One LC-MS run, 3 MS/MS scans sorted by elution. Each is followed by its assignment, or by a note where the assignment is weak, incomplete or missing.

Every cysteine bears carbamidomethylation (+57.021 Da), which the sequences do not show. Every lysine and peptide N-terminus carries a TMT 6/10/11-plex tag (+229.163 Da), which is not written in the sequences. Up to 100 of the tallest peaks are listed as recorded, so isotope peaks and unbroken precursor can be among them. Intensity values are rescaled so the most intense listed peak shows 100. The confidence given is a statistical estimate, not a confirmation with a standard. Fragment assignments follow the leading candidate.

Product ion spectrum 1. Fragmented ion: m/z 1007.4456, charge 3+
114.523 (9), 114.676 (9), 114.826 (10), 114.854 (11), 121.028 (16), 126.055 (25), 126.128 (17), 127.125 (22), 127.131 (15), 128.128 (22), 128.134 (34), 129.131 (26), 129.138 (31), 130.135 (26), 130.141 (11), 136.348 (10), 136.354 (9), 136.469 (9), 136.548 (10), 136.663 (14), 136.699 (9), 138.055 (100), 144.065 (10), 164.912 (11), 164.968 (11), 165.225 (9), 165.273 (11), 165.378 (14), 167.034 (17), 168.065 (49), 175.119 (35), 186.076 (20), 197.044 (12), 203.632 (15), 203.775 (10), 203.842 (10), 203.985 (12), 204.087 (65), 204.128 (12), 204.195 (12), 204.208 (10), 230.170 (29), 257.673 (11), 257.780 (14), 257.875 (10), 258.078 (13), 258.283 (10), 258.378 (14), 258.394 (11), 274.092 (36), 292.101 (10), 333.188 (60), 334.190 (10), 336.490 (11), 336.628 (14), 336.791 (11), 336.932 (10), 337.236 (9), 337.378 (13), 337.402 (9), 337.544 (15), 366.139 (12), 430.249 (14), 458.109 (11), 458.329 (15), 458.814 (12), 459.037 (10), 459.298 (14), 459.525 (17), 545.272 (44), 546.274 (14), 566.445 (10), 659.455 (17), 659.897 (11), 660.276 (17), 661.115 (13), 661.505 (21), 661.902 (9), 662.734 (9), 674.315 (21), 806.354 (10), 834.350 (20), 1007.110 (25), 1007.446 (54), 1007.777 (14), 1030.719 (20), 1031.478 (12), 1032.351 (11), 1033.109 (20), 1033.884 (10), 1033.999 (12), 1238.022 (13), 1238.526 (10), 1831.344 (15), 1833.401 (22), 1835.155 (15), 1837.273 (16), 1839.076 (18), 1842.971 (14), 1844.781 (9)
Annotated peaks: 175.119 (y(1) +R), 333.188 (y(3) +SA), 430.249 (b(2) +AE), 545.272 (b(3) +D), 674.315 (b(4) +E), 834.350 (b(5) +C), 806.354 (y(16)-H2O²⁺), 230.170 (cleaved tag), 126.128 (reporter ion), 127.125 (reporter ion), 127.131 (reporter ion), 128.128 (reporter ion), 128.134 (reporter ion), 129.131 (reporter ion), 129.138 (reporter ion), 130.135 (reporter ion), 130.141 (reporter ion), 334.190 (y(3) isotope), 546.274 (b(3) isotope)
Peptide call: AEDECPSAAAASGAPGSRGDEEEPDSAR picked at isotope +2, probability 0.80; else other, probability 0.20
Precursor neutral mass: 3019.315 Da (M+2 peak)

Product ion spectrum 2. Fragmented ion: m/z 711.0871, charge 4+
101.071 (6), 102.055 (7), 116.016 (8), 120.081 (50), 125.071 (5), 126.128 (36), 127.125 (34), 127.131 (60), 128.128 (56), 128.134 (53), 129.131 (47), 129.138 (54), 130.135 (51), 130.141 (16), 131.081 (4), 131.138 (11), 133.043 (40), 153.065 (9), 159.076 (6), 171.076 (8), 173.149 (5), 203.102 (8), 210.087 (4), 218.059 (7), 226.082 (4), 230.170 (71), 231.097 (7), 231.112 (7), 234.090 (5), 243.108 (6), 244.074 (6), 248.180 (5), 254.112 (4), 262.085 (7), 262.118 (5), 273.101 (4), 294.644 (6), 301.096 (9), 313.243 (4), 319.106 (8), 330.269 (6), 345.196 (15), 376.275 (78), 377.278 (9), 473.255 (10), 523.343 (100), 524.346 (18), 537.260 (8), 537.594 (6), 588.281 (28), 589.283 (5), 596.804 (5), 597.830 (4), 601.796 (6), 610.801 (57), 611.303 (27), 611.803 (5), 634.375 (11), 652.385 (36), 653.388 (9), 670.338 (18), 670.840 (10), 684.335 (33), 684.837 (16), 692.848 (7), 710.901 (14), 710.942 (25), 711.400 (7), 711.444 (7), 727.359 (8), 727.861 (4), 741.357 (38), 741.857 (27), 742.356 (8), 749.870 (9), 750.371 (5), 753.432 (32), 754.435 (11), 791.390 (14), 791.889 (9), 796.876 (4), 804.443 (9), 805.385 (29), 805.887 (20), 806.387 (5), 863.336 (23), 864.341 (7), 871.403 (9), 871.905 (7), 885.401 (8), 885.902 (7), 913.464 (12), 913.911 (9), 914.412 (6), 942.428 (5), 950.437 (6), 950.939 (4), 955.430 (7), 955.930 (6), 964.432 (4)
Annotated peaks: 376.275 (y(1) +K), 523.343 (y(2) +F), 652.385 (y(3) +E), 753.432 (y(4) +T), 913.464 (y(5) +C), 345.196 (b(1) +D), 473.255 (b(2) +Q), 588.281 (b(3) +D), 863.336 (b(5) +CD), 610.801 (b(6)²⁺ +K), 684.335 (b(7)²⁺ +F), 741.357 (b(8)²⁺ +N), 805.385 (b(9)²⁺ +Q), 885.401 (b(10)²⁺ +C), 913.911 (b(11)²⁺ +G), 964.432 (b(12)²⁺ +T), 634.375 (y(3)-H2O), 601.796 (b(6)-H2O²⁺), 796.876 (b(9)-NH3²⁺), 955.430 (b(12)-H2O²⁺), 131.081 (int. GT-CO), 159.076 (int. GT), 203.102 (int. TE-CO), 218.059 (int. CG), 231.097 (int. TE), 234.090 (int. TC-CO), 243.108 (int. NQ), 244.074 (int. TC-H2O), 262.085 (int. TC), 262.118 (int. FN), 301.096 (int. CGT-H2O), 319.106 (int. CGT), 101.071 (Imm-Q), 102.055 (Imm-E), 120.081 (Imm-F), 133.043 (Imm-C(cam)), 230.170 (cleaved tag), 126.128 (reporter ion), 127.125 (reporter ion), 127.131 (reporter ion), 128.128 (reporter ion), 128.134 (reporter ion), 129.131 (reporter ion), 129.138 (reporter ion), 130.135 (reporter ion), 130.141 (reporter ion), 131.138 (reporter ion), 377.278 (y(1) isotope), 524.346 (y(2) isotope), 589.283 (b(3) isotope), 611.303 (b(6)²⁺ isotope), 611.803 (b(6)²⁺ 2nd isotope), 653.388 (y(3) isotope), 684.837 (b(7)²⁺ isotope), 741.857 (b(8)²⁺ isotope), 742.356 (b(8)²⁺ 2nd isotope), 754.435 (y(4) isotope), 805.887 (b(9)²⁺ isotope), 806.387 (b(9)²⁺ 2nd isotope), 864.341 (b(5) isotope), 885.902 (b(10)²⁺ isotope), 914.412 (b(11)²⁺ isotope), 955.930 (b(12)-H2O²⁺ isotope)
Peptide call: DQDCDKFNQCGTCTEFK picked at isotope +1, probability 0.99
Share of listed intensity explained: 83% | Backbone bonds with an ion: 15 of 16 | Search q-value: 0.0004 | Precursor neutral mass: 2840.319 Da (M+1 peak)

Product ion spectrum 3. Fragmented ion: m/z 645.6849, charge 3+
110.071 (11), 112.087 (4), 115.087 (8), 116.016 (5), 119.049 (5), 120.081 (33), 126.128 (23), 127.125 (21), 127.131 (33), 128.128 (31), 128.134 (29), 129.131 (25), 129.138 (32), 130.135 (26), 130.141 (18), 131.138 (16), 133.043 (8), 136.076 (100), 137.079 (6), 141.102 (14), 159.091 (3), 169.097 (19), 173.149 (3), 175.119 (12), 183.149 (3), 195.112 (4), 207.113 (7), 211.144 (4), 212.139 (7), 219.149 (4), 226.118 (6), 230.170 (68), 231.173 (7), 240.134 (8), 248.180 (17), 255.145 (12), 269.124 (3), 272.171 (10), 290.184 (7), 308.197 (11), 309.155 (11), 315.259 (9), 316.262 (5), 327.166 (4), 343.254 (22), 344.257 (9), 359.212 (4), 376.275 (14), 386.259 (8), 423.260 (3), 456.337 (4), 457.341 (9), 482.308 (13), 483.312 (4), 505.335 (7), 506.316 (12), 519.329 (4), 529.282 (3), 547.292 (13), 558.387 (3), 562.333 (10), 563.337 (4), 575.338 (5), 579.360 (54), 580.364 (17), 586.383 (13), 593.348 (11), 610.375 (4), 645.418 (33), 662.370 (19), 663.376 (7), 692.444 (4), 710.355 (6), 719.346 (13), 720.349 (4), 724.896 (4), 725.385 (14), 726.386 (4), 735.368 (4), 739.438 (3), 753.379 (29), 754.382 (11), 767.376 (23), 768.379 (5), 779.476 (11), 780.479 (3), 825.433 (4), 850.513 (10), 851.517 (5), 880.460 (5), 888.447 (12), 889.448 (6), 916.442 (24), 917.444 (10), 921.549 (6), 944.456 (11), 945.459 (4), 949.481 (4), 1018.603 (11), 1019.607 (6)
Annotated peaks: 175.119 (y(1) +R), 272.171 (y(2) +P), 482.308 (y(4) +PL), 579.360 (y(5) +P), 290.184 (y(5)²⁺), 692.444 (y(6) +L), 779.476 (y(7) +S), 850.513 (y(8) +A), 921.549 (y(9) +A), 1018.603 (y(10) +P), 343.254 (b(1) +L), 506.316 (b(2) +Y), 593.348 (b(3) +S), 753.379 (b(4) +C), 916.442 (b(5) +Y), 255.145 (y(2)-NH3), 562.333 (y(5)-NH3), 575.338 (b(3)-H2O), 735.368 (b(4)-H2O), 315.259 (a(1)), 725.385 (a(4)), 888.447 (a(5)), 141.102 (int. PA-CO), 169.097 (int. PA), 183.149 (int. LP-CO), 195.112 (int. PP), 211.144 (int. LP), 240.134 (int. PAA), 308.197 (int. LPP), 327.166 (int. PAAS), 112.087 (Imm-R-NH3), 133.043 (Imm-C(cam)), 136.076 (Imm-Y), 230.170 (cleaved tag), 126.128 (reporter ion), 127.125 (reporter ion), 127.131 (reporter ion), 128.128 (reporter ion), 128.134 (reporter ion), 129.131 (reporter ion), 129.138 (reporter ion), 130.135 (reporter ion), 130.141 (reporter ion), 131.138 (reporter ion), 137.079 (Imm-Y isotope), 231.173 (cleaved tag isotope), 344.257 (b(1) isotope), 483.312 (y(4) isotope), 563.337 (y(5)-NH3 isotope), 580.364 (y(5) isotope), 726.386 (a(4) isotope), 754.382 (b(4) isotope), 780.479 (y(7) isotope), 851.517 (y(8) isotope), 889.448 (a(5) isotope), 917.444 (b(5) isotope), 1019.607 (y(10) isotope)
Peptide call: LYSCYPAASLPPLPR picked at isotope +1, probability 0.99
Share of listed intensity explained: 71% | Backbone bonds with an ion: 13 of 14 | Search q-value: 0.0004 | Precursor neutral mass: 1934.033 Da (M+1 peak)

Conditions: Derived from Mus musculus. Proteolysis was carried out with trypsin. Fragment spectra were generated by HCD and measured on Q Exactive.